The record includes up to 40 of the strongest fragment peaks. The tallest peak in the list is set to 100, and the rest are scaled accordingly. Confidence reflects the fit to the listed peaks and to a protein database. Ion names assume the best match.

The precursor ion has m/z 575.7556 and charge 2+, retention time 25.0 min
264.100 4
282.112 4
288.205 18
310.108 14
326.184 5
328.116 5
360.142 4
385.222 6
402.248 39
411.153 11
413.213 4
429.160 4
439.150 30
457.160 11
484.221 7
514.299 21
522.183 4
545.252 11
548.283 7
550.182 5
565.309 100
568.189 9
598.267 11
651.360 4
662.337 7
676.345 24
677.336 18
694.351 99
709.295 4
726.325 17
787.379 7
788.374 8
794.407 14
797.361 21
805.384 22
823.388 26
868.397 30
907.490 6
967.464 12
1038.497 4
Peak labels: y2 = 288.205, b3-18 = 310.108, b3 = 328.116, internal TEE = 360.142, y3-17 = 385.222, y3 = 402.248, a4 = 429.160, b4-18 = 439.150, b4 = 457.160, y4-17 = 548.283, y4 = 565.309, b5-18 = 568.189, y5-18 = 676.345, y5-17 = 677.336, y5 = 694.351, y6-18 = 805.384, y6 = 823.388
Best match: [-18.0106]-EDTEEYNLR - 0.75; anything else - 0.25

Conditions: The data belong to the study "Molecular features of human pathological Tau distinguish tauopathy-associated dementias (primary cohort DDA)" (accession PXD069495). Sample: Homo sapiens. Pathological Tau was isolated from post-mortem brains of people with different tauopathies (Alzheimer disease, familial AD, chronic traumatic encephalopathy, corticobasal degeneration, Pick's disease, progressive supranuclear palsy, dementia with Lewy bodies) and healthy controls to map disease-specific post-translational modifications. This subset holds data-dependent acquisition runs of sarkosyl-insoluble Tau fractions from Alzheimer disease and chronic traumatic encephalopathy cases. Conditions of this sample: material: cerebral cortex; clinical group: chronic traumatic encephalopathy; extract: sarkosyl-insoluble fraction. Proteolysis: trypsin. Data were collected on timsTOF Pro.